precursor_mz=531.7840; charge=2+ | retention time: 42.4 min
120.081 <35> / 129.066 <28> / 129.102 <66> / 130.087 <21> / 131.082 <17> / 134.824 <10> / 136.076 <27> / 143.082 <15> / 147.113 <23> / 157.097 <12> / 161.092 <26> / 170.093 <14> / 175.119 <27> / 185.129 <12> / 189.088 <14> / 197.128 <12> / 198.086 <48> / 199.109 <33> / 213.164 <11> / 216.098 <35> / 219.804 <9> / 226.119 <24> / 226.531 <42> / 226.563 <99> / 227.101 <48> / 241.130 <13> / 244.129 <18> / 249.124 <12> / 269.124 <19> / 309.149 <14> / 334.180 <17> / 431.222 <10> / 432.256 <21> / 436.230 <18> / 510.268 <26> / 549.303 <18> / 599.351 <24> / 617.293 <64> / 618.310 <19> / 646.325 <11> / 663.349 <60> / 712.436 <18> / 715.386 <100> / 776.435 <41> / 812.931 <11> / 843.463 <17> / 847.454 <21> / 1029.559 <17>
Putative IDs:
1) AGSALNLM[Oxidation]AAK - 99%
Modifications: oxidation on M8
Calculated mass: 1061.5539 Da
Mass error: -0.5 ppm
Matched intensity: 32%
Cleavages seen: 6 of 10
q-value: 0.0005
Observed mass: 1061.553 Da
Assignments:
  147.113 y1+ +K
  549.303 y5+
  663.349 y6+ +N
  776.435 y7+ +L
  129.066 b2+ +AG
  216.098 b3+ +S
  129.102 y1-H2O+
  130.087 y1-NH3+
  599.351 y6-CH4SO+
  646.325 y6-NH3+
  712.436 y7-CH4SO+
  198.086 b3-H2O+
  269.124 b4-H2O+

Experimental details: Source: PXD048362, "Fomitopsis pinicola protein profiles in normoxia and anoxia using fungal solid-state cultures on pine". In terms of species, the sample is from Fomitopsis pinicola. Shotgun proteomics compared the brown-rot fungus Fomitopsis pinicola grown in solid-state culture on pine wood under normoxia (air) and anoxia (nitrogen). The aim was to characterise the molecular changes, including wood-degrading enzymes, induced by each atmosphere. Digest: trypsin. Run on Orbitrap Exploris 480.